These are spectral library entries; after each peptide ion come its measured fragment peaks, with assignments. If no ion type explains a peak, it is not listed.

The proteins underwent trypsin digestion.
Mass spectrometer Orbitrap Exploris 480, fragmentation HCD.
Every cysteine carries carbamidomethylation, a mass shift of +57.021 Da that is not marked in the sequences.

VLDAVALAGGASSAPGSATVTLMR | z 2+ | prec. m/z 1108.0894
175.119	90	y1+
242.152	30	internal AVA
286.137	57	internal DAV
300.158	27	internal LDA
306.160	97	y2+
328.185	86	b3+
355.232	67	internal AVAL
357.175	89	internal DAVA
371.230	49	a4+
399.223	229	b4+
419.245	48	y3+
498.291	156	b5+
520.289	123	y4+
569.328	315	b6+
619.360	40	y5+
682.413	206	b7+
720.405	78	y6+
753.445	185	b8+
791.446	49	y7+
810.471	75	b9+
867.491	95	b10+
938.522	100	b11+
1032.549	991	y10+
1103.586	227	y11+
1112.589	34	b13+
1165.620	44	b14-H2O+
1190.618	235	y12+
1277.652	457	y13+
1348.691	194	y14+
1405.710	288	y15+
1462.730	999	y16+
1533.768	590	y17+
1646.854	201	y18+
1717.894	261	y19+
P(correct): 0.99

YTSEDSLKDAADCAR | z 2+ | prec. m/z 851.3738
136.075	217	Imm-Y
175.118	225	y1+
217.080	62	internal SE
237.122	291	a2+
265.115	241	b2+
332.107	110	internal SED
334.135	140	b3-H2O+
406.187	482	y3+
433.154	110	internal TSED
521.202	183	y4+
553.759	84	y10++
592.240	176	y5+
596.215	137	b5+
611.274	157	y11++
663.286	529	y6+
665.236	117	b6-H2O+
675.792	158	y12++
683.252	92	b6+
719.316	573	y13++
769.830	219	y14++
770.335	239	y14++ isotope
778.315	999	y7+
796.319	106	b7+
842.368	332	precursor-H2O++
842.855	245	precursor-NH3++
906.406	845	y8+
907.397	244	b8-NH3+
1019.475	234	y9+
1039.439	195	b9+
1106.529	425	y10+
1110.478	119	b10+
1221.542	340	y11+
1296.558	287	b12+
1437.596	258	y13+
1438.574	120	b13-H2O+
P(correct): 0.99

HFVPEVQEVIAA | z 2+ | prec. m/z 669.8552
101.071	183	Imm-Q
102.055	246	Imm-E
110.071	81	Imm-H
120.081	251	Imm-F
143.081	61	y2-H2O+
157.134	73	internal IA-CO
161.092	237	y2+
169.134	42	internal VP-CO
185.129	186	internal IA
185.164	141	internal VI-CO
197.129	55	internal VP
201.124	105	internal EV-CO
213.159	131	internal VI
228.134	74	internal VQ
229.118	58	internal EV
258.108	276	internal QE
274.175	62	y3+
285.135	66	b2+
355.188	152	b6++
357.177	82	internal EVQ
366.192	47	b3-H2O+
384.203	213	b3+
419.216	237	b7++
483.738	449	b8++
533.272	98	b9++
583.271	89	internal PEVQE
610.298	257	b5+
682.345	81	internal PEVQEV
691.359	59	b6-H2O+
709.368	399	b6+
837.424	247	b7+
966.467	999	b8+
1037.536	67	a9+
1065.538	666	b9+
1178.627	86	b10+
P(correct): 0.99